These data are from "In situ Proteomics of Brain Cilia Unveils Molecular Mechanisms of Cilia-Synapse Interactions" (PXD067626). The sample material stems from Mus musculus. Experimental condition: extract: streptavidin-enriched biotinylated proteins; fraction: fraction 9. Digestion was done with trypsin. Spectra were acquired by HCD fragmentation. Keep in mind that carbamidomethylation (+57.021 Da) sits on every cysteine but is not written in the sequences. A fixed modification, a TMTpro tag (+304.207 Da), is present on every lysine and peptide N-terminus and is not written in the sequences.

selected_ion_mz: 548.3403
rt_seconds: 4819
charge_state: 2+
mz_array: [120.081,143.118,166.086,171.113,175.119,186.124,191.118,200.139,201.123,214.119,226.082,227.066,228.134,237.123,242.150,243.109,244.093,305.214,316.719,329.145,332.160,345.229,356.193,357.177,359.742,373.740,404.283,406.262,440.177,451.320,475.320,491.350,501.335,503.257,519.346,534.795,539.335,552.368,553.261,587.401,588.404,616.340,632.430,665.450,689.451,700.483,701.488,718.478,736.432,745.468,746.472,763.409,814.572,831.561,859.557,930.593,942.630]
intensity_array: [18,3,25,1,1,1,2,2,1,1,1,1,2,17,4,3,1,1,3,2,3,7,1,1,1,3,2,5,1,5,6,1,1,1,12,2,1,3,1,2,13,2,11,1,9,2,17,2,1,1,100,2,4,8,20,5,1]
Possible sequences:
1) TILGGIAF (0.50)
2) TLLGGLAF (0.50)
Neutral mass: 1094.666 Da
Fragment annotation under the best match: 746.47: b5, 166.09: y1, 859.56: b6, 120.08: imm. F, 237.12: y2, 519.35: b2, 632.43: b3, 689.45: b4, 831.56: a6, 406.26: b1, 930.59: b7, 242.15: int. GIA, 143.12: int. LG-CO, 228.13: int. LGG, 718.48: a5, 501.34: b2-H2O, 305.21: tag ion, 491.35: a2, 539.34: prec-H2O++, 171.11: int. LG